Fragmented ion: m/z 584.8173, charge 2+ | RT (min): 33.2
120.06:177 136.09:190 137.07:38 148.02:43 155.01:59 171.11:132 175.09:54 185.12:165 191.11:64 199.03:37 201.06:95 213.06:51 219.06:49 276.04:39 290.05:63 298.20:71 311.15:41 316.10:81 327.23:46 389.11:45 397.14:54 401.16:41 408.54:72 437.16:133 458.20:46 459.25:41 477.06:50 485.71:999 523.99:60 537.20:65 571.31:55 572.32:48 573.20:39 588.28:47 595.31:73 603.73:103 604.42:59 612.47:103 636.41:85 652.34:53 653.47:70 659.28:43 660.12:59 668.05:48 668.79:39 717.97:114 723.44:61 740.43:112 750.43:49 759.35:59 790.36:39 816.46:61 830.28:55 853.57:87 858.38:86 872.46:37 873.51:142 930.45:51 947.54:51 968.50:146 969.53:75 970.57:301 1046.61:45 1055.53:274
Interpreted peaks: 155.01 = y1+ +K(+8) | 397.14 = y3+ +LE | 612.47 = y5+ +SQ | 740.43 = y6+ +Q | 853.57 = y7+ +I | 968.50 = y8+ +D | 1055.53 = y9+ +S | 201.06 = b2+ +IS | 316.10 = b3+ +D | 595.31 = y5-NH3+ | 723.44 = y6-NH3+ | 401.16 = a4+ | 969.53 = y8+ isotope
Assignment: ISDIQSQLEK(+8) [very high]
Modifications: a heavy SILAC label on K10 | Theoretical neutral mass: 1167.6227 Da | Protein: ATP-dependent RNA helicase DDX18 (DDX18, Q9NVP1) | Order not fixed by the main ion series: S6-Q7, L8-E9

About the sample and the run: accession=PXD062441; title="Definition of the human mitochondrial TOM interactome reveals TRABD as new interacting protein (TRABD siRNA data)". Taxon: Homo sapiens. Proteolysis was carried out with trypsin. How were the spectra acquired? On Orbitrap Ascend, using HCD. Fragment m/z values are accurate only to about 0.5.